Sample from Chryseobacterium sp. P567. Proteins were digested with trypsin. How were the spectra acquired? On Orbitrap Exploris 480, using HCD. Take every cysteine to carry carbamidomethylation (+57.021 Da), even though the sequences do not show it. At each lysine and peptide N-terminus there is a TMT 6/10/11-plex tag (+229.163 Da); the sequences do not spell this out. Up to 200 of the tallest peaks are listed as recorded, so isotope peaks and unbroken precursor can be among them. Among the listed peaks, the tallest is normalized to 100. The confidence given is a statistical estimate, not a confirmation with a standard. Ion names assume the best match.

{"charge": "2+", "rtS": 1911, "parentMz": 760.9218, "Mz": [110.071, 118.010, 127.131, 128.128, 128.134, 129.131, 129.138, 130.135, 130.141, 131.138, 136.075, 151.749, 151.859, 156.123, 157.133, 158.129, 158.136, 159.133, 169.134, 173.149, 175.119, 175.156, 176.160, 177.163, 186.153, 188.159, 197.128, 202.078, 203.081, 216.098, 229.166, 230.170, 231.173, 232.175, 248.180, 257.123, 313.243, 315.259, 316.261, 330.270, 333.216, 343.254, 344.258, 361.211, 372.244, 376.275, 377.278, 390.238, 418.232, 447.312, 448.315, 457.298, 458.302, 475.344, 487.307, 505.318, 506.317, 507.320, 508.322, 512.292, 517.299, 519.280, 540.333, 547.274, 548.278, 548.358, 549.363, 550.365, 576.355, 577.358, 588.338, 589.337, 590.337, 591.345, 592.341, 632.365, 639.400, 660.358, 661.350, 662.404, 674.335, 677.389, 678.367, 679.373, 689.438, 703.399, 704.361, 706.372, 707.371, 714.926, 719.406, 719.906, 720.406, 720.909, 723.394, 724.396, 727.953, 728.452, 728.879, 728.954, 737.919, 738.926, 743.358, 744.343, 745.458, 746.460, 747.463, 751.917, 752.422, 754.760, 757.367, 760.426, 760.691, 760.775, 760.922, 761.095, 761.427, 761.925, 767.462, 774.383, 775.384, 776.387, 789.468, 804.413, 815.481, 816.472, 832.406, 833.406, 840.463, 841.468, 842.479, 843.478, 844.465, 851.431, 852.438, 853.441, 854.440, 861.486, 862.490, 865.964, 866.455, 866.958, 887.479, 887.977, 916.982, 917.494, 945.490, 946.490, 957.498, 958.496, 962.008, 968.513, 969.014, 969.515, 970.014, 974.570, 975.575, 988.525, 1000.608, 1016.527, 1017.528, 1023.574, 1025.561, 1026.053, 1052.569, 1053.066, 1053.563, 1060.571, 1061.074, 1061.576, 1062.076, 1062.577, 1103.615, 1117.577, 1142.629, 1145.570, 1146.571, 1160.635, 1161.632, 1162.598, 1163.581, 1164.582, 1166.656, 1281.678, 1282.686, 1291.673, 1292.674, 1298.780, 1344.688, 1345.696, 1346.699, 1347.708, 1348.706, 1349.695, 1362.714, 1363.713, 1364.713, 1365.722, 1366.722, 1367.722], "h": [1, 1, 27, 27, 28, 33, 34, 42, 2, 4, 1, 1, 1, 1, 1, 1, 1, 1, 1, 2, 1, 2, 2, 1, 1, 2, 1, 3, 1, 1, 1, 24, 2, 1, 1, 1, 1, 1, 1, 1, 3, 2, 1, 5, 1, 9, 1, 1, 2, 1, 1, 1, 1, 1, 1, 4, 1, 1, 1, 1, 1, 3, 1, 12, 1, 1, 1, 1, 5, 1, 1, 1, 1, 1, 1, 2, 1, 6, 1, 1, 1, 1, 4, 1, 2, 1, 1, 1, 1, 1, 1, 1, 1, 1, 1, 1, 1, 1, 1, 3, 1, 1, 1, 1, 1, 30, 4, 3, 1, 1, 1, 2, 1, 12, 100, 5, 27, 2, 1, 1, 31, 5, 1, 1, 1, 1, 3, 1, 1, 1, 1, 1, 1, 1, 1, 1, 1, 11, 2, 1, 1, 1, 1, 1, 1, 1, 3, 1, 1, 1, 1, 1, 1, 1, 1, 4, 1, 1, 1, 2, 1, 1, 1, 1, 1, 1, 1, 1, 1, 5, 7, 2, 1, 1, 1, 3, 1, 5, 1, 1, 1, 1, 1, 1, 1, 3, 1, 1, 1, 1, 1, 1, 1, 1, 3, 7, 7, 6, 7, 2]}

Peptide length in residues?
It contains 10 residues.

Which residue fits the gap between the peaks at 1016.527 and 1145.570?
Peak-to-peak difference 129.043; matches glutamate (E), residue mass 129.043.

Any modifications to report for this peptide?
Yes, the following: deamidation on N5.

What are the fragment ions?
376.275 [y1]; 505.318 [y2]; 576.355 [y3]; 689.438 [y4]; 746.460 [y5]; 861.486 [y6]; 974.570 [y7]; 1103.615 [y8]; 1160.635 [y9]; 361.211 [b1]; 418.232 [b2]; 547.274 [b3]; 660.358 [b4]; 775.384 [b5]; 832.406 [b6]; 945.490 [b7]; 1016.527 [b8]; 1145.570 [b9]; 487.307 [y2-H2O]; 728.452 [y5-H2O]; 843.478 [y6-H2O]; 844.465 [y6-NH3]; 1142.629 [y9-H2O]; 333.216 [a1]; 390.238 [a2]; 519.280 [a3]; 632.365 [a4]; 804.413 [a6]; 917.494 [a7]; 988.525 [a8]; 1117.577 [a9]; 751.917 [p-H2O^2]; 760.922 [p^2]; 230.170 [tag ion]; 127.131 [tag reporter]; 128.128 [tag reporter]; 128.134 [tag reporter]; 129.131 [tag reporter]; 129.138 [tag reporter]; 130.135 [tag reporter]; 130.141 [tag reporter]; 131.138 [tag reporter]; 231.173 [tag ion 13C]; 232.175 [tag ion 13C2]; 377.278 [y1 13C]; 506.317 [y2 13C]; 507.320 [y2 13C2]; 548.278 [b3 13C]; 577.358 [y3 13C]; 747.463 [y5 13C]; 752.422 [p-H2O^2 13C]; 761.427 [p^2 13C]; 761.925 [p^2 13C2]; 776.387 [b5 13C]; 833.406 [b6 13C]; 862.490 [y6 13C]; 946.490 [b7 13C]; 975.575 [y7 13C]; 1017.528 [b8 13C]; 1146.571 [b9 13C]; 1161.632 [y9 13C]

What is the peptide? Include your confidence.
MGELN(deam)GLAEK
Conf.: 99%